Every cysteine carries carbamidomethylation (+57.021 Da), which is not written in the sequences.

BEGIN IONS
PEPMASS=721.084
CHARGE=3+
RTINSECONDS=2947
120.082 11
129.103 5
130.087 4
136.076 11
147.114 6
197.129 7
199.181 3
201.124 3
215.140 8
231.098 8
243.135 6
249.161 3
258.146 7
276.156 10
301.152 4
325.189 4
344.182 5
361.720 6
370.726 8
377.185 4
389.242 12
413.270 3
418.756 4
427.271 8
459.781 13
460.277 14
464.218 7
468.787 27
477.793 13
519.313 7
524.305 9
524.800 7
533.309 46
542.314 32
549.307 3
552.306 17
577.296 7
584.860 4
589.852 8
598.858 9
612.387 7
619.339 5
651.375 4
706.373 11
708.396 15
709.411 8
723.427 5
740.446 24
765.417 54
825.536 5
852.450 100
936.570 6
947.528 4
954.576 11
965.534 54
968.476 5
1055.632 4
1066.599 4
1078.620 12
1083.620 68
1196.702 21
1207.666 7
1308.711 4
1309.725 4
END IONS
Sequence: QLRLTQLTEILSGGVYIEK
Confidence: 0.99
Modifications: none | Calculated mass: 2160.2154 Da | Matched intensity: 84% | From protein: Receptor tyrosine-protein kinase erbB-3 (ERBB3, P21860) | Position in protein: 133-151 | Organism: Homo sapiens | Stretches of unproven order: Q1-T5
Fragment ions: 129.103 (y1-H2O), 130.087 (y1-NH3), 136.076 (imm Y), 147.114 (y1), 197.129 (int LT-H2O), 201.124 (int LS), 215.140 (int LT), 231.098 (int TE), 243.135 (int EI), 258.146 (y2-H2O), 276.156 (y2), 301.152 (int SGGV), 344.182 (int LTE), 361.720 (b6-H2O++), 370.726 (b6++), 377.185 (int GGVY), 389.242 (y3), 418.756 (b7-NH3++), 427.271 (b7++), 468.787 (b8-H2O++), 477.793 (b8++), 533.309 (b9-H2O++), 542.314 (b9++), 552.306 (y4), 589.852 (b10-H2O++), 598.858 (b10++), 612.387 (b5), 651.375 (y5), 708.396 (y6), 740.446 (b6), 765.417 (y7), 852.450 (y8), 936.570 (b8-H2O), 947.528 (y9-H2O), 954.576 (b8), 965.534 (y9), 1055.632 (a9), 1066.599 (b9-NH3), 1078.620 (y10), 1083.620 (b9), 1196.702 (b10), 1207.666 (y11), 1308.711 (y12), 1309.725 (y12 iso1)

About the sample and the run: The analysed material came from Homo sapiens. Proteins were subjected to digestion with trypsin. Fragmented by HCD.